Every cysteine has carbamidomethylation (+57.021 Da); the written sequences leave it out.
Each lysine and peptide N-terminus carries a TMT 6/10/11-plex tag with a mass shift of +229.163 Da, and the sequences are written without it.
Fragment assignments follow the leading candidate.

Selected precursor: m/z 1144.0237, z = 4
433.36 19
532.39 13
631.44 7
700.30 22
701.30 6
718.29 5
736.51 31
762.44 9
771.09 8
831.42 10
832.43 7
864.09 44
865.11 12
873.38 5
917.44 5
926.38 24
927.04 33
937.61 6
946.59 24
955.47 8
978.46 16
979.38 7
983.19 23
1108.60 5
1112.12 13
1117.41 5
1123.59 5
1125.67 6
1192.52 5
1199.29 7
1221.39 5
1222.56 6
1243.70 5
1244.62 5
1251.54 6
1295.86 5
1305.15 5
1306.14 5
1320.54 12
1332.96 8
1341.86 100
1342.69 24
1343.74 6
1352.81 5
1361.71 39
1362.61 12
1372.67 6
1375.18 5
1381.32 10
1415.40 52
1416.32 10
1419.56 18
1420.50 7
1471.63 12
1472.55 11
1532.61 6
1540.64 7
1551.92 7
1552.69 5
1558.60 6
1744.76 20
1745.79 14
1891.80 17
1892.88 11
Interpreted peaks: 1341.86: y21++, 1415.40: y22++, 1361.71: b21++, 736.51: b11++, 946.59: b14++, 926.38: y14++, 983.19: y15++, 700.30: b4, 1744.76: b13, 433.36: y2, 1891.80: b14, 1745.79: b13 M+1, 532.39: y3, 1471.63: b11, 1472.55: b11 M+1, 1892.88: b14 M+1, 762.44: y5, 955.47: b7, 1551.92: y24++, 631.44: y4, 1540.64: b12-H2O, 1558.60: b12, 701.30: b4 M+1, 1372.67: b10, 1305.15: b20++, 1352.81: b21-H2O++
Leading candidate: DEPEPSACEQVSWFPECTTEIPDTQEMSDWMVVGK
Certainty: strong, 90%
Modified residues: only the fixed ones | Theoretical neutral mass: 4572.0523 Da | Bonds covered: 13 of 34 | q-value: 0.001 | Protein: Cap-specific mRNA (nucleoside-2'-O-)-methyltransferase 1 (CMTR1, Q8N1G2) | Taxon: Homo sapiens | Precursor neutral mass: 4572.066 Da

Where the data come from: The sample originates from Homo sapiens. Conditions of this sample: fraction: 18. Cleavage enzyme: trypsin. Fragmentation by CID; spectra measured on Orbitrap Fusion Lumos. MS2 resolution: low (0.5 m/z tolerance).